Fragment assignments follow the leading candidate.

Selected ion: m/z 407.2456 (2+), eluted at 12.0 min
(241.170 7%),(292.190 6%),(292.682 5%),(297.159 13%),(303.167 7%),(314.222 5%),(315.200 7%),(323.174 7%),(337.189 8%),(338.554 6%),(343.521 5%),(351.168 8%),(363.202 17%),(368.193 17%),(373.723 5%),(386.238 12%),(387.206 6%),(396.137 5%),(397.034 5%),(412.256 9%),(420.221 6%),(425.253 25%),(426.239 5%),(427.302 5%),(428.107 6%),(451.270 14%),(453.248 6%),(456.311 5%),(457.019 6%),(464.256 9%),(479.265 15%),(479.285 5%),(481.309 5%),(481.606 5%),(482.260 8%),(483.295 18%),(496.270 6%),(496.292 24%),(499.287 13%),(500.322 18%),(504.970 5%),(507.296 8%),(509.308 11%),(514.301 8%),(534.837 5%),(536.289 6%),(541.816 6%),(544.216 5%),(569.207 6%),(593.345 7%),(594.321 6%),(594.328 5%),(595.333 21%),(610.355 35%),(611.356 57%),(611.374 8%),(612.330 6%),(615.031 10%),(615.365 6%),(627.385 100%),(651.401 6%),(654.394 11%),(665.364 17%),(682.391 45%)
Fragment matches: 499.287 [y5], 627.385 [y6 +K], 315.200 [b3 +SVK], 412.256 [b4 +P], 483.295 [b5 +A], 611.356 [b6 +Q], 682.391 [b7 +A], 482.260 [y5-NH3], 610.355 [y6-NH3], 593.345 [b6-H2O], 594.328 [b6-NH3], 665.364 [b7-NH3], 654.394 [a7], 297.159 [internal PAQ], 368.193 [internal PAQA], 425.253 [internal KPAQ]
First choice: SVKPAQAL (prob. 99%)
PTMs: none | Formula: C36H64N10O11 | Matched intensity: 50% | Protein match: Retinol dehydrogenase 7 (Rdh7, O88451) | Protein's organism: Mus musculus | Measured neutral mass: 812.477 Da | Stretches of unproven order: S1-V2

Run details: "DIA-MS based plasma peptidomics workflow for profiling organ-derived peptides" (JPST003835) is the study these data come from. The sample comes from Mus musculus. Keep in mind that nobody digested this sample with a protease before measuring it. MS instrument: timsTOF HT.